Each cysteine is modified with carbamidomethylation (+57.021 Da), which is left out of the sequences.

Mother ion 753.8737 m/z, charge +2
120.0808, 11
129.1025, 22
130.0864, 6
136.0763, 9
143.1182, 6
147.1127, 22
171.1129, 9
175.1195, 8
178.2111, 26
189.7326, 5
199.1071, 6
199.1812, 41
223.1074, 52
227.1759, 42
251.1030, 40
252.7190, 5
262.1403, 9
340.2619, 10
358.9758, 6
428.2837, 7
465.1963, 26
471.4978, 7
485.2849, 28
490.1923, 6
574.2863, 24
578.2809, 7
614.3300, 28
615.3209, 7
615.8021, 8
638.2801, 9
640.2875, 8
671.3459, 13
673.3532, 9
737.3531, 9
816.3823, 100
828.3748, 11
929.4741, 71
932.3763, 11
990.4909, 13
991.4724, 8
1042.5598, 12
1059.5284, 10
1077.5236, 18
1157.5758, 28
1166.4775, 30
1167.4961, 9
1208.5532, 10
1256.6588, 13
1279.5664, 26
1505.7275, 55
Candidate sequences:
- SYVDLLSDEPVNR | 0.99
Elemental formula: C65H103N17O24; Explained intensity: 54%; Bonds covered: 8 of 12; Measured neutral mass: 1505.733 Da; Residues whose order the peaks leave open: S1-Y2, S7-D8, P10-N12
Annotation:
136.0763 → immonium Y
175.1195 → y1
199.1812 → internal LL-CO
223.1074 → a2
227.1759 → internal LL
251.1030 → b2
465.1963 → b4
485.2849 → y4
578.2809 → b5
614.3300 → y5
673.3532 → b6-H2O
816.3823 → y7
929.4741 → y8
1042.5598 → y9
1157.5758 → y10
1256.6588 → y11

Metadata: Organisms in this study: Spodoptera frugiperda and Trichoplusia ni. Recorded for this sample: strain: High Five; material: cells; extract: tryptic peptides, high pH reversed-phase prefractionated; method: MaxQuant Andromeda peak list, HCD FTMS. The peptides result from digestion with trypsin. Multiply charged fragments may be listed at their singly charged m/z, since the data were charge-deconvoluted.